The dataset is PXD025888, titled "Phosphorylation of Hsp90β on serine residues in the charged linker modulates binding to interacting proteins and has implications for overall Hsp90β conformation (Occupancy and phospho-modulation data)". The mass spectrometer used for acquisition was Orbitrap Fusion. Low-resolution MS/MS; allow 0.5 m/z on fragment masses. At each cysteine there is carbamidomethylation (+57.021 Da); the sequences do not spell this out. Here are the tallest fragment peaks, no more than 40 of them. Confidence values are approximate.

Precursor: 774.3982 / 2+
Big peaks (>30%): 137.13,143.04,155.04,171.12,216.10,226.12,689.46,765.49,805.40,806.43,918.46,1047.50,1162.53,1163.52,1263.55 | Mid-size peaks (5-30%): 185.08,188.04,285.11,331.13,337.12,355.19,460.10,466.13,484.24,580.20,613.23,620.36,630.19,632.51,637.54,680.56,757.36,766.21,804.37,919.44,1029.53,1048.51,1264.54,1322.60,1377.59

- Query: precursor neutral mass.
  First m/z − 1.00728, then × 2: 1546.782 Da.

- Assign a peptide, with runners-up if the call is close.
  GLNTDELGQK[Label:13C(6)15N(2)]EEAK[Label:13C(6)15N(2)] (99%)

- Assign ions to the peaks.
  - 805.40: y7+
- 143.04: a2+
- 918.46: y8+
- 1162.53: y10+
- 137.13: y1-H2O+
- 171.12: b2+
- 226.12: y2+
- 1047.50: y9+
- 1263.55: y11+
- 155.04: y1+
- 689.46: y12++
- 765.49: parent-H2O++
- 1163.52: y10+ isotope
- 806.43: y7+ isotope
- 632.51: y11++
- 484.24: y4+
- 620.36: y5+
- 1264.54: y11+ isotope
- 919.44: y8+ isotope
- 1377.59: y12+
- 466.13: y4-H2O+
- 1029.53: y9-H2O+
- 1048.51: y9+ isotope
- 285.11: b3+
- 355.19: y3+
- 613.23: b6-NH3+
- 337.12: y3-H2O+
- 630.19: b6+
- 460.10: y8++
- 1322.60: b12+

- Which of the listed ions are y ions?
  y1, y2, y3, y4, y5, y7, y8, y9, y10, y11 and y12.

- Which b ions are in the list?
  b2, b3, b6 and b12.